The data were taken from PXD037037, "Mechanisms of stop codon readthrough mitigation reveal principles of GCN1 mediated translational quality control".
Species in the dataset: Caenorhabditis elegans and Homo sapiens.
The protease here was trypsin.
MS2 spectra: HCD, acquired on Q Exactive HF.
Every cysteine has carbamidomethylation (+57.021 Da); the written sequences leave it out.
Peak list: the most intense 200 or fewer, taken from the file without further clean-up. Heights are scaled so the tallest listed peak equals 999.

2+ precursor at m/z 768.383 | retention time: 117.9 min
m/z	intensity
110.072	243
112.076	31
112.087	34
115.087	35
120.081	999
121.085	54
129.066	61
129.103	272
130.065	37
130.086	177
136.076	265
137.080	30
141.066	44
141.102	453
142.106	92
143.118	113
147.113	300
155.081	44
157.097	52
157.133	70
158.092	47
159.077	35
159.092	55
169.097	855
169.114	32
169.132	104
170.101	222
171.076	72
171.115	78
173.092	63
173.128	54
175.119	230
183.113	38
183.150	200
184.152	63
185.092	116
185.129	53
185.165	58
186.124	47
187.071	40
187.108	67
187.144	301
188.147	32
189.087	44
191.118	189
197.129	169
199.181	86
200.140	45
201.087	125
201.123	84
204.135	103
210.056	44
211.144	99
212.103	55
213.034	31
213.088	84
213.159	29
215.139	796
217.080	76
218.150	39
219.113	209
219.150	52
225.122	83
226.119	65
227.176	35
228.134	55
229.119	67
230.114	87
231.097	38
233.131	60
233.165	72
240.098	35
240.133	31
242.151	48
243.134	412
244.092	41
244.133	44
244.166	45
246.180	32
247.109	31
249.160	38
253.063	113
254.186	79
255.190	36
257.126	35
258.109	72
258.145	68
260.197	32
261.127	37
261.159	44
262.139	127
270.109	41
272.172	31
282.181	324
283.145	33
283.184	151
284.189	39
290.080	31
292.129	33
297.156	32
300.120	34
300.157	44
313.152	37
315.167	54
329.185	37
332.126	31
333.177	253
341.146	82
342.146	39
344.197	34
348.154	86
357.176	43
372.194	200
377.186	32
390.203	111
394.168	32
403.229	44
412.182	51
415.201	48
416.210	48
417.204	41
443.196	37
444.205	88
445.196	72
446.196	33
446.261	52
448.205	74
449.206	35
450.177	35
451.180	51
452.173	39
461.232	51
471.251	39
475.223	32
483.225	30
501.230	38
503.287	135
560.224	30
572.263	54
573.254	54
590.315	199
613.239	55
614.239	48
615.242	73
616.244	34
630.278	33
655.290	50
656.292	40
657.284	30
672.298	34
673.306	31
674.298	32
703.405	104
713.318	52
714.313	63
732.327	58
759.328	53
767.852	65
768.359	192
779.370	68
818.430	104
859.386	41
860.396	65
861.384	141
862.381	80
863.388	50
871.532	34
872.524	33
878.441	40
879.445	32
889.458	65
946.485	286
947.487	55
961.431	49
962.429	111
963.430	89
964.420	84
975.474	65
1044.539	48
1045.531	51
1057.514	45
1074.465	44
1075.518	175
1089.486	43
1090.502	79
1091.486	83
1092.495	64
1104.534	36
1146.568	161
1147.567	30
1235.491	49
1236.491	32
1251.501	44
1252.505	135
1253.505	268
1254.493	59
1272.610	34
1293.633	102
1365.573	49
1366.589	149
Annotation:
m/z 120.081: imm. F
m/z 121.085: imm. F+i
m/z 129.103: y1-18
m/z 130.086: y1-17
m/z 147.113: y1
m/z 215.139: a2
m/z 225.122: b2-18
m/z 240.098: AEG-18 internal
m/z 240.133: LSG-18 internal
m/z 242.151: GIA internal
m/z 243.134: b2
m/z 244.092: GAD internal
m/z 244.133: y2-18
m/z 258.109: AEG internal
m/z 258.145: LSG internal
m/z 262.139: y2
m/z 300.157: ADL internal
m/z 315.167: y3-18
m/z 333.177: y3
m/z 348.154: FAE internal
m/z 357.176: GADL internal
m/z 372.194: b3-18
m/z 390.203: b3
m/z 446.261: y4
m/z 503.287: y5
m/z 590.315: y6
m/z 703.405: y7
m/z 818.430: y8
m/z 889.458: y9
m/z 946.485: y10
m/z 947.487: y10+i
m/z 1057.514: y11-18
m/z 1075.518: y11
m/z 1090.502: b11
m/z 1146.568: y12
m/z 1147.567: y12+i
m/z 1293.633: y13
Top hit: EIFAEGADLSGIADK
Match confidence: 0.99
Modifications: none
Molecular formula: C67H106N16O25
Cleavages seen: 13 of 14
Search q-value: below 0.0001
Observed mass: 1534.751 Da